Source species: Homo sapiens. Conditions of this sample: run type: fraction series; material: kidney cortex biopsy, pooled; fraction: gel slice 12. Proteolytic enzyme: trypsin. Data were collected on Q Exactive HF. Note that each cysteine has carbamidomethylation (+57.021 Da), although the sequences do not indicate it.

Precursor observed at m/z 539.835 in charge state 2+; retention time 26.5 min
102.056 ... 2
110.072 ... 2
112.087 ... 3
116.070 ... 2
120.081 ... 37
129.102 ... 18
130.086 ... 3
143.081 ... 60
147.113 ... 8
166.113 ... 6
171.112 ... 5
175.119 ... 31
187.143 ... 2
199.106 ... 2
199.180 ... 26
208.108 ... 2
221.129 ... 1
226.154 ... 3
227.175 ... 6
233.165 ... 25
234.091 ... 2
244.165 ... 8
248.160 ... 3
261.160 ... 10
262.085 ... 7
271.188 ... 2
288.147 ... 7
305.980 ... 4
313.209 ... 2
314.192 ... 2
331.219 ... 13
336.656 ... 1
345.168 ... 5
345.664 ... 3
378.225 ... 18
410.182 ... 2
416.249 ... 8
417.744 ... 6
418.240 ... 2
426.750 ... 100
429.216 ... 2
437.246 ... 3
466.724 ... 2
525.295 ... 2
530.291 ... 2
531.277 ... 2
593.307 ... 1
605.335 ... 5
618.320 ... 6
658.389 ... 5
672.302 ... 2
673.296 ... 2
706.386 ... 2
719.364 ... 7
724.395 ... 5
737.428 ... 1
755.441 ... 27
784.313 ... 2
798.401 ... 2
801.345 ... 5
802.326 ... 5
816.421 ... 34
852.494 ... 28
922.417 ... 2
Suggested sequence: LLPPKNPATK
Probability: 0.99
Elemental formula: C50H87N13O13
Matched intensity: 44%
Bond coverage: 7 of 9
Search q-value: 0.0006
Protein match: Copine-3 (CPNE3, O75131)
Position in protein: 524-533
Labelled peaks:
| m/z | ion |
|---|---|
| 147.113 | y1 |
| 248.160 | y2 |
| 416.249 | y4 |
| 530.291 | y5 |
| 658.389 | y6 |
| 755.441 | y7 |
| 378.225 | y7^2+ |
| 852.494 | y8 |
| 426.750 | y8^2+ |
| 227.175 | b2 |
| 129.102 | y1-H2O |
| 130.086 | y1-NH3 |
| 737.428 | y7-H2O |
| 417.744 | y8-H2O^2+ |
| 418.240 | y8-NH3^2+ |
| 199.180 | a2 |
| 226.154 | internal-PK |